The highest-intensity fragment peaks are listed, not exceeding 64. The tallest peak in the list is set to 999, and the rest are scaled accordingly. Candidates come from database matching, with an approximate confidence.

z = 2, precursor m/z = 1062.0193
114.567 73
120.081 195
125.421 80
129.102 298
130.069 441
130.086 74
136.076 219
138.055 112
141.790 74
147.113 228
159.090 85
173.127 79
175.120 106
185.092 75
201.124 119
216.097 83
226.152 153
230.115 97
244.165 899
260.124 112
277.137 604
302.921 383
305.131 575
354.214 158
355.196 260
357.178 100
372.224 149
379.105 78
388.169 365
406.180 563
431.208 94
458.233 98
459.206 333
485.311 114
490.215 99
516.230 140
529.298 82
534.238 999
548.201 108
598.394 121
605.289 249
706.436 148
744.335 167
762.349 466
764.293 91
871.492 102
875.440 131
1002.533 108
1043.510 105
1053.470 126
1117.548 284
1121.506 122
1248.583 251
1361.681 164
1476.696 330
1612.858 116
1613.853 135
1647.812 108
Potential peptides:
  [Delta:H(2)C(2)]-MFTAGIDLMDMASDILQPK, 0.85
Modified residues: an acetaldehyde adduct on the N-terminus
Calculated monoisotopic mass: 2122.0149 Da
Share of listed intensity explained: 72%
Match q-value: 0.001
From protein: Delta(3,5)-Delta(2,4)-dienoyl-CoA isomerase, mitochondrial (ECH1, Q13011)
Position in protein: 113-131
Organism: Homo sapiens
Measured neutral mass: 2122.024 Da
Marked peaks:
mz,ion
120.08,immonium F
129.10,y1-H2O
130.07,a1
130.09,y1-NH3
147.11,y1
230.12,TAG internal
244.17,y2
277.14,a2
305.13,b2
354.21,y3-H2O
355.20,y3-NH3
357.18,AGID internal
372.22,y3
388.17,b3-H2O
406.18,b3
459.21,b4-H2O
485.31,y4
516.23,b5-H2O
534.24,b5
598.39,y5
744.34,b7-H2O
762.35,b7
871.49,y8
875.44,b8
1002.53,y9
1117.55,y10
1121.51,b10
1248.58,y11
1361.68,y12
1476.70,y13

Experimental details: The sample under study is from Homo sapiens. Sample details: extract: 3-10 kDa ultrafiltration fraction. Cleavage enzyme: trypsin. Instrument used: Orbitrap Fusion Lumos. Fragmentation used: HCD.